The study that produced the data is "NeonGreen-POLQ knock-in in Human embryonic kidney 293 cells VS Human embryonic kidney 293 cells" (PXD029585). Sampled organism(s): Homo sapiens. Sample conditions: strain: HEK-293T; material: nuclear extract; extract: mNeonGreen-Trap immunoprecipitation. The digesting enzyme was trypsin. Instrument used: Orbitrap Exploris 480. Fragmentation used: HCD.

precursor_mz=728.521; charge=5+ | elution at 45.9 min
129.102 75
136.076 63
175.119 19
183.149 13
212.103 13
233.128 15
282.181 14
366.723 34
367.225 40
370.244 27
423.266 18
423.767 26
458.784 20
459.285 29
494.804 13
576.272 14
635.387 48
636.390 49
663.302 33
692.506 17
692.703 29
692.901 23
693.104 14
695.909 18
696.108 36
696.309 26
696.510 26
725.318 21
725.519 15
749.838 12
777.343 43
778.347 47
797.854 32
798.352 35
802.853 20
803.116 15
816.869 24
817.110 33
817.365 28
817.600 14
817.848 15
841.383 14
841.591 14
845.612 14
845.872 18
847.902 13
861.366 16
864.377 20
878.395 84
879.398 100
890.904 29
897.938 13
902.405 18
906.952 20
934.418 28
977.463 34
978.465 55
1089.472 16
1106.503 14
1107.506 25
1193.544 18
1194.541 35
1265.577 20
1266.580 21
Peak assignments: 175.119: y1, 797.854: y14^2, 890.904: y16^2, 934.418: y17^2, 864.377: y23^3, 695.909: y31^5, 817.848: b14^2, 233.128: a2, 136.076: imm(Y), 696.108: y31^5 M+1, 696.309: y31^5 M+2, 696.510: y31^5 M+3, 798.352: y14^2 M+1
Proposed peptide: YPNGPDYQLHNYGDHSSVSEQFRDSASMHSGR, probability 60%; else anything else, probability 40%
Probable co-eluting peptide: GLKAPPAPLAASEVTNSNSAER [z=3] - 370.244: b4, 576.272: y5, 635.387: b7, 663.302: y6, 777.343: y7, 878.395: y8, 977.463: y9, 1106.503: y10, 1193.544: y11